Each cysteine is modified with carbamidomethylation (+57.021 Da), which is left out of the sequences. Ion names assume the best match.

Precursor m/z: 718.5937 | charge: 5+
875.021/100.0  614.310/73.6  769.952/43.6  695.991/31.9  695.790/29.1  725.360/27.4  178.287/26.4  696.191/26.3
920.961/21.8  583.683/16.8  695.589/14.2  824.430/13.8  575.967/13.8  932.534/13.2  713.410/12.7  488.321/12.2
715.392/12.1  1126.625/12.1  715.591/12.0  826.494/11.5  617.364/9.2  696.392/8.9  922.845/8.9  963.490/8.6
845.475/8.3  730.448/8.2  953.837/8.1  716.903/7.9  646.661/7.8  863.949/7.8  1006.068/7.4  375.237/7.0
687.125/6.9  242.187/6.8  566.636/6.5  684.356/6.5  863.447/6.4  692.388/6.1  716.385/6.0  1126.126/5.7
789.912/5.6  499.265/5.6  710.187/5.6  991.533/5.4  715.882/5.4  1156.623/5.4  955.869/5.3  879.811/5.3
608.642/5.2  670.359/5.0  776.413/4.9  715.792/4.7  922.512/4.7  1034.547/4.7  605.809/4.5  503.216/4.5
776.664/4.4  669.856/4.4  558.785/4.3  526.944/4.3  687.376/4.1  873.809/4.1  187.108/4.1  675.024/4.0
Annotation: 375.237 = y3 | 488.321 = y4 | 617.364 = y5 | 730.448 = y6 | 845.475 = y7 | 1156.623 = y10 | 713.410 = y12++ | 769.952 = y13++ | 826.494 = y14++ | 875.021 = y15++ | 583.683 = y15+++ | 932.534 = y16++ | 1006.068 = y17++ | 1126.126 = y19++ | 879.811 = y22+++ | 922.512 = y23+++ | 695.589 = y29^5 | 499.265 = b4 | 725.360 = b6 | 824.430 = b7 | 605.809 = b10++ | 669.856 = b11++ | 789.912 = b13++ | 526.944 = b13+++ | 863.447 = b14++ | 575.967 = b14+++ | 920.961 = b15++ | 614.310 = b15+++ | 646.661 = b16+++ | 684.356 = b17+++ | 953.837 = b24+++ | 991.533 = b25+++ | 1034.547 = b26+++ | 187.108 = a2 | 503.216 = internal-PE(+14.02)FD | 670.359 = b11++ isotope | 695.790 = y29^5 isotope | 695.991 = y29^5 2nd isotope | 696.191 = y29^5 3rd isotope | 863.949 = b14++ isotope | 922.845 = y23+++ isotope | 1126.625 = y19++ isotope
Sequence: DVRQPEVKEEKPE(+14.02)FDPILLRPVDDLELTVR
Reliability: 85%
Other possibilities: none close
Calculated monoisotopic mass: 3587.9199 Da | Error: +3.4 ppm | Matched intensity: 80% | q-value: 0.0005 | Protein: DNA-directed RNA polymerase subunit alpha (rpoA, P0A7Z6) | Position in protein: 236-265 | Taxon: Escherichia coli

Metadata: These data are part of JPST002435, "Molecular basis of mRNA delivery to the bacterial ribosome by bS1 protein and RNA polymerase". The origin of the sample is Escherichia coli. Sample conditions: fraction: peptide SEC fraction 5. Peptides were produced with trypsin as the protease. Instrument: Orbitrap Fusion Lumos; fragmentation: HCD.